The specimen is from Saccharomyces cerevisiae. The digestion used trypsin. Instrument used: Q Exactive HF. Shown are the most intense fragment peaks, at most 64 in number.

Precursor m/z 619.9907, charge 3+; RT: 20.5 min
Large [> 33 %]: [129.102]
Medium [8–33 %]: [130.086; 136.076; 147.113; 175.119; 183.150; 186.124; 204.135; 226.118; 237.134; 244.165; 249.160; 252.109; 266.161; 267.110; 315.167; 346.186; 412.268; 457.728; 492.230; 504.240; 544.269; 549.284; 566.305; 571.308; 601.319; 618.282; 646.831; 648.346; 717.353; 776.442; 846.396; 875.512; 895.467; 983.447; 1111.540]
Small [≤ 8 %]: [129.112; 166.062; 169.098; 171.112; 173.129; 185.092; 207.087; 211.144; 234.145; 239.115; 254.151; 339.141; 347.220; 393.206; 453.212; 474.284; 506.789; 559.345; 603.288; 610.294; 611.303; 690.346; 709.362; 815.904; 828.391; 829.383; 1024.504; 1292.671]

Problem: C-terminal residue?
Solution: Lysine, i.e. K.

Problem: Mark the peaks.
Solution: 147.11 y1 +K; 204.14 y2 +G; 504.24 y5 +GNE; 618.28 y6 +N; 717.35 y7 +V; 846.40 y8 +E; 983.45 y9 +H; 492.23 y9++; 1292.67 y12 +PLV; 646.83 y12++; 690.35 y13++ +S; 815.90 y15++ +HN; 544.27 y15+++; 566.31 b5; 776.44 b7 +PL; 875.51 b8 +V; 506.79 b9++ +H; 571.31 b10++ +E; 129.10 y1-H2O; 130.09 y1-NH3; 186.12 y2-H2O; 315.17 y3-H2O; 828.39 y8-H2O; 829.38 y8-NH3; 211.14 b2-NH3; 347.22 b3-H2O; 549.28 b5-NH3; 185.09 internal-SP; 237.13 internal-VH; 239.12 internal-HE-CO; 252.11 internal-HN; 267.11 internal-HE; 339.14 internal-HNS

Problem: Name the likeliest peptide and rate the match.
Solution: KVHNSPLVHEVNGNEGK
Estimated confidence: very strong
Not ruled out: -